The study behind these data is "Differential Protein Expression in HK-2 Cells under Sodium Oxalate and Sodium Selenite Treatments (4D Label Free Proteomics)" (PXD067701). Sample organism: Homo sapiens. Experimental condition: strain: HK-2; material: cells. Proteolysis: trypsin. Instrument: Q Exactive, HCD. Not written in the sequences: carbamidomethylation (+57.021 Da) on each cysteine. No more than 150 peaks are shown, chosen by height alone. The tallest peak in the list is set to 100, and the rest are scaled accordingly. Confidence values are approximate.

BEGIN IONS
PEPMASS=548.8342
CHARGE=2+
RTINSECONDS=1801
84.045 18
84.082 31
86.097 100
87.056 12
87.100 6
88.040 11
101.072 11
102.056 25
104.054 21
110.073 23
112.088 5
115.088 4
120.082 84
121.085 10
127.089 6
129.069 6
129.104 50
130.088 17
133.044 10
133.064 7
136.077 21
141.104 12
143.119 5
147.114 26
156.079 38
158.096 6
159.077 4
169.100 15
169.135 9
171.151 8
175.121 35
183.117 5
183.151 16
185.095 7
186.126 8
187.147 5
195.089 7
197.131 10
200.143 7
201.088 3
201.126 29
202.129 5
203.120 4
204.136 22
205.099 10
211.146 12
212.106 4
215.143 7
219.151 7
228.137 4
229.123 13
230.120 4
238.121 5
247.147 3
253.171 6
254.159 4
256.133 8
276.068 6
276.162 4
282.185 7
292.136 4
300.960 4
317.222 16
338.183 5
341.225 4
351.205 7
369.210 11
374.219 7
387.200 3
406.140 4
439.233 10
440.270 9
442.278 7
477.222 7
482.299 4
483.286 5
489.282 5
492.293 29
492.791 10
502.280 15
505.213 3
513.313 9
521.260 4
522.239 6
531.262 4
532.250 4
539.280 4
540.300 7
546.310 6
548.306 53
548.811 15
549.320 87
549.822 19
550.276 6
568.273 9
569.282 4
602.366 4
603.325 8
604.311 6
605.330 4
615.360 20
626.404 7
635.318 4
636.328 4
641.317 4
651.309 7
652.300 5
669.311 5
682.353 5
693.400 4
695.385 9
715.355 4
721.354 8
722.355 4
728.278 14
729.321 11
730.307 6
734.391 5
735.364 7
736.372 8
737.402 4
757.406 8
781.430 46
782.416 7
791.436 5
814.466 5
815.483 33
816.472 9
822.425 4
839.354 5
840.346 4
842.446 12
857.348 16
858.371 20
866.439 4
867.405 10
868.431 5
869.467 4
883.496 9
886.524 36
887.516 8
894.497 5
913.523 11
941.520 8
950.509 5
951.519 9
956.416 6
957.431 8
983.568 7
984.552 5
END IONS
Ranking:
  LPASLIQAQR	near certain
Modified residues: none; Formula: C48H85N15O14; Calculated monoisotopic mass: 1095.6400 Da; Bonds covered: 8 of 9; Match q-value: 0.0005; Protein match: 6-phosphogluconate dehydrogenase, decarboxylating (PGD, P52209); Residues: 438-447; Protein's organism: Homo sapiens
Fragment assignments: 84.045 -> Q-NH3 immonium, 86.097 -> L/I immonium, 87.100 -> L/I immonium 13C, 101.072 -> Q immonium, 112.088 -> R-NH3 immonium, 158.096 -> y1-NH3, 175.121 -> y1, 183.151 -> a2, 211.146 -> b2, 238.121 -> int(PAS-H2O), 256.133 -> int(PAS), 282.185 -> b3, 351.205 -> b4-H2O, 369.210 -> b4, 374.219 -> y3, 482.299 -> b5, 483.286 -> y9-H2O 2+, 492.293 -> y9 2+, 492.791 -> y9 2+ 13C, 502.280 -> y4, 615.360 -> y5, 815.483 -> y7, 886.524 -> y8, 983.568 -> y9